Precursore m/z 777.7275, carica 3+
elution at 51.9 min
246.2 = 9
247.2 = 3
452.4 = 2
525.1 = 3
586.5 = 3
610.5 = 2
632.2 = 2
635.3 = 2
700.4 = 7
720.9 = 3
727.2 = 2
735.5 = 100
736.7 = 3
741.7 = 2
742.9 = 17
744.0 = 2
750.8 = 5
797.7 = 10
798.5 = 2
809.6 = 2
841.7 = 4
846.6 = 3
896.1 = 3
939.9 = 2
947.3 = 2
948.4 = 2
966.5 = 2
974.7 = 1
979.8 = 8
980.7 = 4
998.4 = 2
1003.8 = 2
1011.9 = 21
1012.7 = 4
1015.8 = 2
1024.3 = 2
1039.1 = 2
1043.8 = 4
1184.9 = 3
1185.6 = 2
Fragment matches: y2 +AR at 246.2, y5 +PNE at 586.5, y7 +FL at 846.6, y10 +PLQ at 1184.9, y12++ +RV at 720.9, y14++ +PG at 797.7, b13++ at 742.9, b18++ at 1043.8
Assignment: [Acetyl]-TM[Oxidation]M[Oxidation]SGRPGRVPLQFLPNEAR, high
Formula: C99H163N31O30S2
Mass error: -0.7 ppm
Matched intensity: 20%
Bonds covered: 6 of 19
Source protein: NADH dehydrogenase [ubiquinone] 1 subunit C2 (NDUFC2, A0A4X1UCN9)
Residues: 2-21
Taxon: Sus scrofa
Neutral mass: 2330.161 Da
Residues the ladder does not order: T1-R6, P7-G8, R9-V10, P11-Q13, F14-L15, P16-E18, A19-R20

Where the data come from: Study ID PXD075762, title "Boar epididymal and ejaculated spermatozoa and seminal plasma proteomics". The biological material was derived from Sus scrofa domesticus. Experimental condition: strain: Pietrain; material: epididymal spermatozoa; health: mature fertile; fraction: gel band 18; extract: SDS extraction, SDS-PAGE in-gel tryptic digest. The peptides result from digestion with trypsin. Mass spectrometer: LTQ Orbitrap Velos. Fragmentation method: CID. Fragment tolerance: 0.5 m/z.